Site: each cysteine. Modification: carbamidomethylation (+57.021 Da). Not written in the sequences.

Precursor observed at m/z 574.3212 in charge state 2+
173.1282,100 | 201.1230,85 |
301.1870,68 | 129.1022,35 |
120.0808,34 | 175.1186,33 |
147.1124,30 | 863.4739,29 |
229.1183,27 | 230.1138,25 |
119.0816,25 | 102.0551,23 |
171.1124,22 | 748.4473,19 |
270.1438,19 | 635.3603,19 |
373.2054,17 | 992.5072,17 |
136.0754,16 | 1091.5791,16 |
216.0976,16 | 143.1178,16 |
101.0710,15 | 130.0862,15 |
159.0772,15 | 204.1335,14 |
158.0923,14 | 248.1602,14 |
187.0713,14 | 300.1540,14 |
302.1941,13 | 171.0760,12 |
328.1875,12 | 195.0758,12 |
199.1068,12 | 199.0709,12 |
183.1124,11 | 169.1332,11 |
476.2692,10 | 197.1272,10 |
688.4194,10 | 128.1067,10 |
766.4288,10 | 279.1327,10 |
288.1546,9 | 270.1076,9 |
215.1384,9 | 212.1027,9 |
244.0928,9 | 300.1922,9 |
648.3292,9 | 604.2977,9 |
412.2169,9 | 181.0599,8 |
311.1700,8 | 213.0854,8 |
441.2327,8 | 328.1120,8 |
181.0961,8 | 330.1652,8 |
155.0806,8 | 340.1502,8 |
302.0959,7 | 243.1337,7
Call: TVSLVAFEPGK [high, 99%]
Elemental formula: C53H86N12O16
Share of listed intensity explained: 42%
Cleavages seen: 6 of 10
Protein match: Heat shock protein Hsp70 (HSP70F, B7GE61)
Measured neutral mass: 1146.628 Da
Order not fixed by the main ion series: T1-V2, L4-V5, A6-E8
Annotated peaks:
173.1282,100 (a(2)) | 201.1230,85 (b(2)) |
301.1870,68 (y(3)) | 129.1022,35 (y(1)-H2O) |
120.0808,34 (imm(F)) | 175.1186,33 (unknown) |
147.1124,30 (y(1)) | 863.4739,29 (unknown) |
229.1183,27 (unknown) | 230.1138,25 (unknown) |
119.0816,25 (unknown) | 102.0551,23 (imm(E)) |
171.1124,22 (unknown) | 748.4473,19 (unknown) |
270.1438,19 (b(3)-H2O) | 635.3603,19 (unknown) |
373.2054,17 (unknown) | 992.5072,17 (unknown) |
136.0754,16 (unknown) | 1091.5791,16 (unknown) |
216.0976,16 (unknown) | 143.1178,16 (unknown) |
101.0710,15 (unknown) | 130.0862,15 (y(1)-NH3) |
159.0772,15 (unknown) | 204.1335,14 (y(2)) |
158.0923,14 (unknown) | 248.1602,14 (unknown) |
187.0713,14 (unknown) | 300.1540,14 (unknown) |
302.1941,13 (unknown) | 171.0760,12 (unknown) |
328.1875,12 (unknown) | 195.0758,12 (unknown) |
199.1068,12 (unknown) | 199.0709,12 (unknown) |
183.1124,11 (b(2)-H2O) | 169.1332,11 (unknown) |
476.2692,10 (unknown) | 197.1272,10 (unknown) |
688.4194,10 (unknown) | 128.1067,10 (unknown) |
766.4288,10 (unknown) | 279.1327,10 (unknown) |
288.1546,9 (b(3)) | 270.1076,9 (unknown) |
215.1384,9 (unknown) | 212.1027,9 (unknown) |
244.0928,9 (unknown) | 300.1922,9 (internal VSL) |
648.3292,9 (y(6)) | 604.2977,9 (unknown) |
412.2169,9 (y(4)-H2O) | 181.0599,8 (unknown) |
311.1700,8 (unknown) | 213.0854,8 (unknown) |
441.2327,8 (unknown) | 328.1120,8 (unknown) |
181.0961,8 (unknown) | 330.1652,8 (unknown) |
155.0806,8 (unknown) | 340.1502,8 (unknown) |
302.0959,7 (unknown) | 243.1337,7 (unknown)

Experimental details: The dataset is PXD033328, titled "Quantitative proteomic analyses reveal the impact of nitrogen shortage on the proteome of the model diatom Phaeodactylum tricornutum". Organism: Phaeodactylum tricornutum. Experimental condition: strain: Pt1 CCMP2561; material: cells; time: 7 days. Proteolytic enzyme: trypsin. MS2 spectra: HCD, acquired on Q Exactive HF.